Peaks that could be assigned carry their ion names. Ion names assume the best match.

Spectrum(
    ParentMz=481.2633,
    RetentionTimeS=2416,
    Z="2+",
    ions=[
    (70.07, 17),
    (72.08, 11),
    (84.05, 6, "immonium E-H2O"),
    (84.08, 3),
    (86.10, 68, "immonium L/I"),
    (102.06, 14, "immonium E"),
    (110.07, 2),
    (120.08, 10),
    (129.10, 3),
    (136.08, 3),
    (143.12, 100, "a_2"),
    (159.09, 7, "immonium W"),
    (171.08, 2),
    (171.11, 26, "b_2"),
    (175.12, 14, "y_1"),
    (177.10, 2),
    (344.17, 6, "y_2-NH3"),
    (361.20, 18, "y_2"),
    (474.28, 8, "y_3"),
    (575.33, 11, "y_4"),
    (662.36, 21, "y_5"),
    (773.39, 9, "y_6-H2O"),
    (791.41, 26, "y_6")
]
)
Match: GLESTIWR
Conf.: very high, 99%
Theoretical neutral mass: 960.5029 Da
Share of listed intensity explained: 86%
Cleavages seen: 6 of 7
From protein: Probable mitochondrial 2-oxodicarboxylate carrier (mcfT, Q55GE2)
Precursor neutral mass: 960.512 Da
Residues whose order the peaks leave open: G1-L2

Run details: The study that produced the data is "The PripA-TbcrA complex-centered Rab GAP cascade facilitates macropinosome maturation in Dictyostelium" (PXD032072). This sample is of Dictyostelium discoideum origin. For digestion, trypsin was used. MS2 spectra: HCD, acquired on Q Exactive.